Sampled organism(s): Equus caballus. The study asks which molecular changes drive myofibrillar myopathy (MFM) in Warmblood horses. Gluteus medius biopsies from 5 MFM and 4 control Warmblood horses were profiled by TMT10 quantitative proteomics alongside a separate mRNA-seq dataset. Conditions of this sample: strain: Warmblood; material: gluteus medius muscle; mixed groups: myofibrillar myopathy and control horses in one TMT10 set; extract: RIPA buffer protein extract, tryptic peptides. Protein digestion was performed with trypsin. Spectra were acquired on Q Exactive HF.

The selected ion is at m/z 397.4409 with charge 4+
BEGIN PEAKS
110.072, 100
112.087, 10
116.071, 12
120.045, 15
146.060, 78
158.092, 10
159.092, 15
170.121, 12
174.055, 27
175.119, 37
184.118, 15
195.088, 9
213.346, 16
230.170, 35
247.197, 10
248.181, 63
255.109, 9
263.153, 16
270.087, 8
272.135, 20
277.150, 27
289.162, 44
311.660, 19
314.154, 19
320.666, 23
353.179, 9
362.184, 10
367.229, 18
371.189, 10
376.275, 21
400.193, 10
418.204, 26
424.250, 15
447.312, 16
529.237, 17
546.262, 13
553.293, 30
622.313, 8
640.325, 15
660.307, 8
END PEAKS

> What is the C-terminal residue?
R, that is, arginine.

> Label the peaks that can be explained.
110.072 (Imm-H), 112.087 (Imm-R-NH3), 158.092 (y1-NH3+), 159.092 (Imm-W), 175.119 (y1+), 184.118 (b1++), 230.170 (cleaved tag), 272.135 (y2-NH3+), 277.150 (b3++), 289.162 (y2+), 311.660 (b4-H2O++), 320.666 (b4++), 362.184 (b5-H2O++), 367.229 (b1+), 371.189 (b5++), 400.193 (y3-H2O+), 418.204 (y3+), 424.250 (b2+), 529.237 (y4-NH3+), 546.262 (y4+), 553.293 (b3+), 622.313 (b4-H2O+), 640.325 (b4+), 660.307 (y5+)

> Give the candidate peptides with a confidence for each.
[+229.1629]-HGESTWNQENR
P(correct): 0.99

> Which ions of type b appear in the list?
b1, b2, b3, b4 and b5.

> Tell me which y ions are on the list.
y1, y2, y3, y4 and y5.

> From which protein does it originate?
Phosphoglycerate mutase (PGAM2, A0A9L0TKB5), residues 11 to 21.

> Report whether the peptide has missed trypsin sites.
The peptide contains none.